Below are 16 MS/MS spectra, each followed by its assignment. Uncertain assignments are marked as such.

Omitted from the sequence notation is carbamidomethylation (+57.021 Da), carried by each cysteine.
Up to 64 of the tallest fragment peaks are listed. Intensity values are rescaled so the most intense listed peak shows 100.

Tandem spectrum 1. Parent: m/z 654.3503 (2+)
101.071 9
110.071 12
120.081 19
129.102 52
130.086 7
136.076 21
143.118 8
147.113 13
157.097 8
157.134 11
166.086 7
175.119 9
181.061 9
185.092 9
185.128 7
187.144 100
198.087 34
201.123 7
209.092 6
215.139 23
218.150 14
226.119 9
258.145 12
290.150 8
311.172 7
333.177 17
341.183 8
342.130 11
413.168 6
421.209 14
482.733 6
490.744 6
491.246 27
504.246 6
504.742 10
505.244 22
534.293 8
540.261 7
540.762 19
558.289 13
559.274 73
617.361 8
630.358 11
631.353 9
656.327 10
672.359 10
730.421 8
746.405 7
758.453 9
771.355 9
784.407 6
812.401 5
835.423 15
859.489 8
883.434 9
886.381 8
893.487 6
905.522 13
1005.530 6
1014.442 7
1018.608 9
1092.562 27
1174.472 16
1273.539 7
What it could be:
  TISGLYIPEN(deam)AK isolated at M+1 (confidence 0.99)
Intensity explained: 50% | Order not fixed by the main ion series: T1-I2, G4-L5, P8-E9
Fragment assignments: 129.102 (y1-H2O); 130.086 (y1-NH3); 136.076 (Imm-Y); 147.113 (y1); 187.144 (a2); 201.123 (y2-NH3); 215.139 (b2); 218.150 (y2); 258.145 (int. ISG); 333.177 (y3); 341.183 (b4-H2O); 342.130 (int. PEN(deam)); 413.168 (int. PEN(deam)A); 421.209 (int. SGLY); 559.274 (y5); 672.359 (y6); 730.421 (b7-H2O); 835.423 (y7); 1005.530 (y9); 1092.562 (y10)

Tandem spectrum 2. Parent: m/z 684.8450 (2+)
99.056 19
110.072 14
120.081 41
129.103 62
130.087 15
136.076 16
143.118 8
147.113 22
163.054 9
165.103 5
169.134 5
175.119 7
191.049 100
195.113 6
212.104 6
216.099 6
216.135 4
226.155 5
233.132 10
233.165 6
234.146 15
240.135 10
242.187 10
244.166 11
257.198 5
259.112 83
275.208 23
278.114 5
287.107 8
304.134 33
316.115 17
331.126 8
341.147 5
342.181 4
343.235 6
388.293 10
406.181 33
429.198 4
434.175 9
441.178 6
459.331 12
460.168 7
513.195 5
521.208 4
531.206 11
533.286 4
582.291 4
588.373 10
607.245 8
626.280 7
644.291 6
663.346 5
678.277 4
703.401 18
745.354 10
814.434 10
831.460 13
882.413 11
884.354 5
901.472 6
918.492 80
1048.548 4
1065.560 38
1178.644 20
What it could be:
  (ac)-M(ox)LFSQDEALKK isolated at M+1 (confidence 0.90)
Intensity explained: 44% | Order not fixed by the main ion series: none
Fragment assignments: 120.081 (Imm-F); 129.103 (y1-H2O); 130.087 (y1-NH3); 147.113 (y1); 257.198 (y2-H2O); 275.208 (y2); 316.115 (int. DEA); 331.126 (int. SQD); 388.293 (y3); 429.198 (int. DEAL); 459.331 (y4); 460.168 (int. SQDE); 533.286 (y9 2+); 588.373 (y5); 703.401 (y6); 814.434 (y7-NH3); 831.460 (y7); 901.472 (y8-NH3); 918.492 (y8); 1065.560 (y9); 1178.644 (y10)

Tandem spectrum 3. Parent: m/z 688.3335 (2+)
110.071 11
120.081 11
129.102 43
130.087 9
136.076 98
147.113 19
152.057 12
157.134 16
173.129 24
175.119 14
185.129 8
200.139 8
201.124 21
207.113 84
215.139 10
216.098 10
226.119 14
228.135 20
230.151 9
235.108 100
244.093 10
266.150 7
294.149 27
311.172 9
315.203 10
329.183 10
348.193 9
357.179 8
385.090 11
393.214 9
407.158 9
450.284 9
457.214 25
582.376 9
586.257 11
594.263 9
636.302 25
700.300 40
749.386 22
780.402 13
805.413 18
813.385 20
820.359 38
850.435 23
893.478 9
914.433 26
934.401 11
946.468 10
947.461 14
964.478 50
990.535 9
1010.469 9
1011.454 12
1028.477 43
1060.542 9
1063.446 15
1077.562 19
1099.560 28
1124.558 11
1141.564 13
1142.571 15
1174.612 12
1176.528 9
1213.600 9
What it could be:
  YAINTINEYM(ox)K (confidence 0.99)
Intensity explained: 70% | Order not fixed by the main ion series: Y1-A2
Fragment assignments: 129.102 (y1-H2O); 130.087 (y1-NH3); 136.076 (Imm-Y); 147.113 (y1); 157.134 (int. AI-CO); 185.129 (int. AI); 200.139 (int. IN-CO); 207.113 (a2); 215.139 (int. TI); 216.098 (int. NT); 228.135 (int. IN); 230.151 (y2-CH4SO); 235.108 (b2); 244.093 (int. NE); 294.149 (y2); 311.172 (int. INT-H2O); 329.183 (int. INT); 348.193 (b3); 357.179 (int. INE); 393.214 (y3-CH4SO); 407.158 (int. NEY); 457.214 (y3); 586.257 (y4); 636.302 (y5-CH4SO); 700.300 (y5); 749.386 (y6-CH4SO); 813.385 (y6); 850.435 (y7-CH4SO); 914.433 (y7); 964.478 (y8-CH4SO); 1010.469 (y8-H2O); 1011.454 (y8-NH3); 1028.477 (y8); 1077.562 (y9-CH4SO); 1141.564 (y9); 1142.571 (y9 isotope)

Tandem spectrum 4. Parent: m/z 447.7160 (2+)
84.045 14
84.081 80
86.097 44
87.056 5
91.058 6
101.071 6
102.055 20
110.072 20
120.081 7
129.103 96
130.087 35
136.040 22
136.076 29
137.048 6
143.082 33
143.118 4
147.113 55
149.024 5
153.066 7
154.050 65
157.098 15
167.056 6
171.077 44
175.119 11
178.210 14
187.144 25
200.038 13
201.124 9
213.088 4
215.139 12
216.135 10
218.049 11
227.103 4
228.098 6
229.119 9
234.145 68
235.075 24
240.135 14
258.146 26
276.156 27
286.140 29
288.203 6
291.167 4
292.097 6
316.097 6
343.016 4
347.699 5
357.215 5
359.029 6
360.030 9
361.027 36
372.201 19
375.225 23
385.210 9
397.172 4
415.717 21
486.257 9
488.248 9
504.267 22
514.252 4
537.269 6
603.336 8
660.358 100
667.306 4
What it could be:
  SM(ox)GVEVEK (confidence 0.99)
Intensity explained: 52% | Order not fixed by the main ion series: S1-M2
Fragment assignments: 84.045 (Imm-E-H2O); 84.081 (Imm-K-NH3); 102.055 (Imm-E); 129.103 (y1-H2O); 130.087 (y1-NH3); 147.113 (y1); 171.077 (b2-CH4SO); 228.098 (b3-CH4SO); 235.075 (b2); 258.146 (y2-H2O); 276.156 (y2); 286.140 (int. GVE); 292.097 (b3); 357.215 (y3-H2O); 375.225 (y3); 385.210 (int. GVEV); 415.717 (precursor-CH4SO 2+); 486.257 (y4-H2O); 504.267 (y4); 603.336 (y5); 660.358 (y6)

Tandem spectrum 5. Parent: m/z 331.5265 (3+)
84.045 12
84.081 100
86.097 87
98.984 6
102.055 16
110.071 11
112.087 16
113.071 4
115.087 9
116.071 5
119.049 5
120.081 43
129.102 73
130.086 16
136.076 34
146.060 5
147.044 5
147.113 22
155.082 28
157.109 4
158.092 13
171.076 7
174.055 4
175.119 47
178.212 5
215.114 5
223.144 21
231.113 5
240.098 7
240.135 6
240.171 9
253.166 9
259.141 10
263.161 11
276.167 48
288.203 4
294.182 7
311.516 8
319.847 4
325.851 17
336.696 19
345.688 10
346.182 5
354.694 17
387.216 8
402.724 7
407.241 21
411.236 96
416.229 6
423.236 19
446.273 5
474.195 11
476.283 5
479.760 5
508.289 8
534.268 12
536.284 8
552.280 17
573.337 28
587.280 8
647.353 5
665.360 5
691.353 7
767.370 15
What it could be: no reliable match

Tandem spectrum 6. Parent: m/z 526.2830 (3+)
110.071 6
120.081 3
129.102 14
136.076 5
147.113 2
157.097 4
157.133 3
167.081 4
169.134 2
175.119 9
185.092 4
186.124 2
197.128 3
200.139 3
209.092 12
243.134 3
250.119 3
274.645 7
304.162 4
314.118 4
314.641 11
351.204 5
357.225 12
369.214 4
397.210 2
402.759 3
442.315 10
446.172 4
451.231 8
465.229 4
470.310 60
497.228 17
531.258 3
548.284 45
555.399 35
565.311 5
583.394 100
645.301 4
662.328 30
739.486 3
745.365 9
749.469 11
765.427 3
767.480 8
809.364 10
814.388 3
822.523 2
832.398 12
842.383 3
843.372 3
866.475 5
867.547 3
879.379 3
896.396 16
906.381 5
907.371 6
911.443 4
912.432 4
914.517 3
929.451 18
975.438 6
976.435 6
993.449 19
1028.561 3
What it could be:
  RSILLPSM(ox)NPFER isolated at M+1 (confidence 0.99)
Intensity explained: 78% | Order not fixed by the main ion series: R1-I3
Fragment assignments: 120.081 (Imm-F); 157.097 (int. PS-CO); 167.081 (int. PS-H2O); 175.119 (y1); 185.092 (int. PS); 274.645 (y4 2+); 304.162 (y2); 357.225 (b3); 442.315 (a4); 446.172 (int. PSM(ox)N); 451.231 (y3); 465.229 (y8-CH4SO 2+); 470.310 (b4); 497.228 (y8 2+); 531.258 (y4-NH3); 548.284 (y4); 555.399 (a5); 583.394 (b5); 645.301 (y5-NH3); 662.328 (y5); 739.486 (a7); 745.365 (y6-CH4SO); 749.469 (b7-H2O); 767.480 (b7); 809.364 (y6); 832.398 (y7-CH4SO); 896.396 (y7); 914.517 (b8); 929.451 (y8-CH4SO); 975.438 (y8-H2O); 976.435 (y8-H2O isotope); 993.449 (y8); 1028.561 (b9)

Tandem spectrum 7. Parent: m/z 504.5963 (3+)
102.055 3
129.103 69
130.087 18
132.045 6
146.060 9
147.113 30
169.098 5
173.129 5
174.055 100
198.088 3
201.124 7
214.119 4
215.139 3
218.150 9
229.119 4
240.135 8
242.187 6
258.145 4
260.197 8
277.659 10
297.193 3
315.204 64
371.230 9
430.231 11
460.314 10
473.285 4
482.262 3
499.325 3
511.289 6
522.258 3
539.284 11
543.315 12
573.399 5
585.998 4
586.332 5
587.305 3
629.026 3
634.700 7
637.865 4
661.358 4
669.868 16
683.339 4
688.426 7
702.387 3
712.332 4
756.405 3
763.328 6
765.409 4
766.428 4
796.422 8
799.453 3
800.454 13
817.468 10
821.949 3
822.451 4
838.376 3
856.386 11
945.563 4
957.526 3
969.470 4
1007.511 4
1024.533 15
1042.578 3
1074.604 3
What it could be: unassigned

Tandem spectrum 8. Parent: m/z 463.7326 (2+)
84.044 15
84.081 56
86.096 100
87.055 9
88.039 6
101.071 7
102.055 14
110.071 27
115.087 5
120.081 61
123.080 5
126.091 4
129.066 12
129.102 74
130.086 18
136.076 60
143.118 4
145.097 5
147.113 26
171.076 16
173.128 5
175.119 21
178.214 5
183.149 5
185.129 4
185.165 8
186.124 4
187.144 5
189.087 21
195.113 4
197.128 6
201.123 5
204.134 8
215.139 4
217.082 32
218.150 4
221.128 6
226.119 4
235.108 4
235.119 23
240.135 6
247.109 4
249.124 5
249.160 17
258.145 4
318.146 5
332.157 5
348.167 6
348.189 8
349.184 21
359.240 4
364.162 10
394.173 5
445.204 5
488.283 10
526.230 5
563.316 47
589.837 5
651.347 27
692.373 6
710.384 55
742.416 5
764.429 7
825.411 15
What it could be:
  TFN(deam)SKNSK (confidence 0.99)
Intensity explained: 33% | Order not fixed by the main ion series: S4-K5, N6-S7
Fragment assignments: 84.081 (Imm-K-NH3); 87.055 (Imm-N); 120.081 (Imm-F); 129.102 (y1-H2O); 130.086 (y1-NH3); 147.113 (y1); 221.128 (a2); 249.124 (b2); 348.189 (y3); 563.316 (y5); 825.411 (y7)

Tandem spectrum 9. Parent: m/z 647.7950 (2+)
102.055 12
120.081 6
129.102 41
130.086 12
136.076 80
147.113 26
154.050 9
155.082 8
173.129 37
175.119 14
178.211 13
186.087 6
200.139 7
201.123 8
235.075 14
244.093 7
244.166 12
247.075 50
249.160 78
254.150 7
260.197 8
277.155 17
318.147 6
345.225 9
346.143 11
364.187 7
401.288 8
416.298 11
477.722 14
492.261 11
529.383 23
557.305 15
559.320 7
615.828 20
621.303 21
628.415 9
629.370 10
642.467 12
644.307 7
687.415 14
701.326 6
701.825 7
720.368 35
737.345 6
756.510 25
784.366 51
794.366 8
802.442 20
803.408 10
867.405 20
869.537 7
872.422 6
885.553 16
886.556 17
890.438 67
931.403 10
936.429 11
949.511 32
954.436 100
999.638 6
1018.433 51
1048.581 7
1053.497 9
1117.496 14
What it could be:
  LYSM(ox)YEM(ox)GLR (confidence 0.99)
Intensity explained: 45% | Order not fixed by the main ion series: L1-Y2, G8-L9
Fragment assignments: 102.055 (Imm-E); 136.076 (Imm-Y); 175.119 (y1); 249.160 (a2); 277.155 (b2); 318.147 (int. M(ox)GL); 345.225 (y3); 364.187 (b3); 492.261 (y4); 557.305 (y5-CH4SO); 621.303 (y5); 720.368 (y6-CH4SO); 784.366 (y6); 867.405 (y7-CH4SO); 931.403 (y7); 954.436 (y8-CH4SO); 1018.433 (y8); 1117.496 (y9-CH4SO)

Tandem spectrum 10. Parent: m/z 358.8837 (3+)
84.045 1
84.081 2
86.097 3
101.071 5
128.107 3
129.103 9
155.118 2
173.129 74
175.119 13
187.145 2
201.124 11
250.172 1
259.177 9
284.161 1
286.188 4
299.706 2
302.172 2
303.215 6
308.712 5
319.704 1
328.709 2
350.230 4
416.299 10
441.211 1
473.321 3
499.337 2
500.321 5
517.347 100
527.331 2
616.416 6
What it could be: unidentified

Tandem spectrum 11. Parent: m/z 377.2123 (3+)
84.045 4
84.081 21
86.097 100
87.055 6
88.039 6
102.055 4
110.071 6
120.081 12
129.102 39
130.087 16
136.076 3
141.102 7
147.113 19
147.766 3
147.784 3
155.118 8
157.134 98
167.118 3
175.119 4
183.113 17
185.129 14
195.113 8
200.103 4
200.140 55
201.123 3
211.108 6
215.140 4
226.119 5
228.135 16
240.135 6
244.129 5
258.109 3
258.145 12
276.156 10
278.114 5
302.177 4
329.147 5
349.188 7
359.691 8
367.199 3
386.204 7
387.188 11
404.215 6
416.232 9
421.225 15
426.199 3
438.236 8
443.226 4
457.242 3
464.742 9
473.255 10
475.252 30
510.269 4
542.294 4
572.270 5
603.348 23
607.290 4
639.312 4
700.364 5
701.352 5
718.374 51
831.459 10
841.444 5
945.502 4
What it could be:
  (ac)-QKLDILN(deam)SR (confidence 0.90)
Intensity explained: 31% | Order not fixed by the main ion series: Q1-K2, I5-S8
Fragment assignments: 84.045 (Imm-Q-NH3); 84.081 (Imm-K-NH3); 86.097 (Imm-L/I); 88.039 (Imm-D); 175.119 (y1); 302.177 (y5 2+); 359.691 (y6 2+); 416.232 (y7 2+); 603.348 (y5); 700.364 (y6-H2O); 701.352 (y6-NH3); 718.374 (y6); 831.459 (y7)

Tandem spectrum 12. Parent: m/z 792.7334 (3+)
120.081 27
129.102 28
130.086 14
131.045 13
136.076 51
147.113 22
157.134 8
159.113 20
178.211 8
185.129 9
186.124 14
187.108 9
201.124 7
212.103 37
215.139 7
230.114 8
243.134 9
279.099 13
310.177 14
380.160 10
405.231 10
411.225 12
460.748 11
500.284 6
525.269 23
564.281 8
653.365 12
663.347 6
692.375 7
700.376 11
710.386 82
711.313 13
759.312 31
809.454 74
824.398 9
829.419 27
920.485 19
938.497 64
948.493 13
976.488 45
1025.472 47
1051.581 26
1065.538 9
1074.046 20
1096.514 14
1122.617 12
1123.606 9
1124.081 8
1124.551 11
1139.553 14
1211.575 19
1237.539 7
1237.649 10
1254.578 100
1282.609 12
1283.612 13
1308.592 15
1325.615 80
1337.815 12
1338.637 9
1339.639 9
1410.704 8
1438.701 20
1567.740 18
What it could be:
  (ac)-SVSN(deam)LREFYDALEVGKNTYK (confidence 0.99)
Intensity explained: 76% | Order not fixed by the main ion series: V2-R6
Fragment assignments: 120.081 (Imm-F); 129.102 (y1-H2O); 130.086 (y1-NH3); 136.076 (Imm-Y); 147.113 (y1); 157.134 (int. AL-CO); 159.113 (int. VS-CO); 185.129 (int. AL); 186.124 (int. GK); 187.108 (int. VS); 201.124 (a2); 215.139 (int. LE-CO); 243.134 (int. LE); 279.099 (int. YD); 310.177 (y2); 405.231 (y7 2+); 411.225 (y3); 460.748 (y8-H2O 2+); 525.269 (y4); 653.365 (y5); 692.375 (y6-H2O); 700.376 (b6); 710.386 (y6); 809.454 (y7); 829.419 (b7); 920.485 (y8-H2O); 938.497 (y8); 948.493 (a8); 976.488 (b8); 1051.581 (y9); 1065.538 (y18-H2O 2+); 1122.617 (y10); 1123.606 (y10 isotope); 1124.081 (y19 2+); 1139.553 (b9); 1237.539 (b10-NH3); 1237.649 (y11); 1254.578 (b10); 1308.592 (b11-NH3); 1325.615 (b11); 1410.704 (a12); 1438.701 (b12); 1567.740 (b13)

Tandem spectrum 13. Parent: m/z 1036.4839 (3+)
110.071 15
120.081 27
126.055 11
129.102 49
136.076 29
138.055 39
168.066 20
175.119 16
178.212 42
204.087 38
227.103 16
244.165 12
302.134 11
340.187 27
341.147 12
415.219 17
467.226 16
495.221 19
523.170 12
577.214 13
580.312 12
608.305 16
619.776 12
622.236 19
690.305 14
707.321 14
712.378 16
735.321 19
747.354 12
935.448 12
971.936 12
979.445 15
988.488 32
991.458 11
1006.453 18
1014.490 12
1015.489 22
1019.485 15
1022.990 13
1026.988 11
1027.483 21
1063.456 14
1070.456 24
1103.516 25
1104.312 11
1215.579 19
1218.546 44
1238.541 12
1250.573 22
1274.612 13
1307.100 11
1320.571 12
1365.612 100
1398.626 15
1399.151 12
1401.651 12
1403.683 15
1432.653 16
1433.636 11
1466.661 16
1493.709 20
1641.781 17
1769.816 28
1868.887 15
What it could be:
  LEDHLSNM(ox)NPAVEFKFDDFEYNFIR isolated at M+1 (confidence 0.99)
Intensity explained: 43% | Order not fixed by the main ion series: L1-E2, D3-H4, S6-N9, P10-A11, F19-E20, Y21-I24
Fragment assignments: 110.071 (Imm-H); 120.081 (Imm-F); 136.076 (Imm-Y); 175.119 (y1); 467.226 (a4); 495.221 (b4); 580.312 (a5); 608.305 (b5); 619.776 (b11 2+); 712.378 (y5); 747.354 (y11 2+); 988.488 (y7); 1006.453 (b9-CH4SO); 1070.456 (b9); 1103.516 (y8); 1218.546 (y9); 1238.541 (b11); 1365.612 (y10); 1432.653 (y23 2+); 1466.661 (b13); 1493.709 (y11); 1769.816 (y13); 1868.887 (y14)

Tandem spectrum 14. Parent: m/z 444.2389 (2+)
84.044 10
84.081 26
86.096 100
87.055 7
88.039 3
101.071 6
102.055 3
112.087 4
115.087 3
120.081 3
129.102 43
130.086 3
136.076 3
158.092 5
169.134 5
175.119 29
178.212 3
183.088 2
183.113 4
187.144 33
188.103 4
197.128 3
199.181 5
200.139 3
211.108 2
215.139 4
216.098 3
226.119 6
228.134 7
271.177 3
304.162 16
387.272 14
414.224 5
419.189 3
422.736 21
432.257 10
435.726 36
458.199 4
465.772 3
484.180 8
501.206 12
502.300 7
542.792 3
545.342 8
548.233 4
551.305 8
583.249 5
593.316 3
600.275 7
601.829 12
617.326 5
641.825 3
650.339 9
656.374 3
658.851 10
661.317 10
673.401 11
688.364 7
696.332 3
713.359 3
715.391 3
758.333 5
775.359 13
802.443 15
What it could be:
  (ac)-RADDVLR isolated at M+1 (confidence 0.90)
Intensity explained: 28% | Order not fixed by the main ion series: V5-L6
Fragment assignments: 86.096 (Imm-L/I); 88.039 (Imm-D); 112.087 (Imm-R-NH3); 158.092 (y1-NH3); 175.119 (y1); 271.177 (y2-NH3); 387.272 (y3); 502.300 (y4); 617.326 (y5); 688.364 (y6)

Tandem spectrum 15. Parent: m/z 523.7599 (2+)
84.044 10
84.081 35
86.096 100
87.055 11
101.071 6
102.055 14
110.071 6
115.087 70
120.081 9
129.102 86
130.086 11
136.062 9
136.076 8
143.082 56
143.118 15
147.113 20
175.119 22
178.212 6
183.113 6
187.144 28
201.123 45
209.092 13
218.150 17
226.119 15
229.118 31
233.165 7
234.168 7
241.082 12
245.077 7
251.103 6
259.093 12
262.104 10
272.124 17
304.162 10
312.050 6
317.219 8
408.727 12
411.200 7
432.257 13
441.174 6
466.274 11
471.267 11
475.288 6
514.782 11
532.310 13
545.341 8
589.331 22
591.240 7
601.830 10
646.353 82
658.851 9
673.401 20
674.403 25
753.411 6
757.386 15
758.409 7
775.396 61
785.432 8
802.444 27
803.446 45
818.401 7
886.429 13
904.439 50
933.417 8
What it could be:
  (ac)-VEEGGGGTVAK isolated at M+1 (confidence 0.90)
Intensity explained: 40% | Order not fixed by the main ion series: G7-T8
Fragment assignments: 84.044 (Imm-E-H2O); 84.081 (Imm-K-NH3); 102.055 (Imm-E); 129.102 (y1-H2O); 130.086 (y1-NH3); 147.113 (y1); 201.123 (y2-NH3); 218.150 (y2); 317.219 (y3); 475.288 (y5); 532.310 (y6); 589.331 (y7); 646.353 (y8); 757.386 (y9-H2O); 775.396 (y9); 886.429 (y10-H2O); 904.439 (y10)

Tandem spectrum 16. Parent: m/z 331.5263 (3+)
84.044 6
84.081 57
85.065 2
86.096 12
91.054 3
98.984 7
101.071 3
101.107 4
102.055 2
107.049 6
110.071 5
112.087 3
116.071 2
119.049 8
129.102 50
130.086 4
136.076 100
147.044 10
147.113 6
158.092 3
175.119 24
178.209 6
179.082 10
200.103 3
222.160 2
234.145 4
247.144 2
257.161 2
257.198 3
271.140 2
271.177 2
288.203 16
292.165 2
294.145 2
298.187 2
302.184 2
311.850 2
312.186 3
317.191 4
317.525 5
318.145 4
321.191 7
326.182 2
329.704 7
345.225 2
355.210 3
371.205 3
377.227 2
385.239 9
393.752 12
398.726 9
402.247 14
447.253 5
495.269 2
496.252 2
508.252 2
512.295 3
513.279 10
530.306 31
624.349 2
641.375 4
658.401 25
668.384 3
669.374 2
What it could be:
  (ac)-YKKQNLR isolated at M+1 (confidence 0.90)
Intensity explained: 65% | Order not fixed by the main ion series: none
Fragment assignments: 84.044 (Imm-Q-NH3); 84.081 (Imm-K-NH3); 86.096 (Imm-L/I); 101.071 (Imm-Q); 101.107 (Imm-K); 112.087 (Imm-R-NH3); 136.076 (Imm-Y); 158.092 (y1-NH3); 175.119 (y1); 257.161 (int. KQ); 257.198 (int. KK); 271.177 (y2-NH3); 288.203 (y2); 321.191 (y5-NH3 2+); 329.704 (y5 2+); 371.205 (int. KQN); 385.239 (y6-NH3 2+); 393.752 (y6 2+); 402.247 (y3); 512.295 (y4-H2O); 513.279 (y4-NH3); 530.306 (y4); 641.375 (y5-NH3); 658.401 (y5)

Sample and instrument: This sample is of Borreliella burgdorferi origin.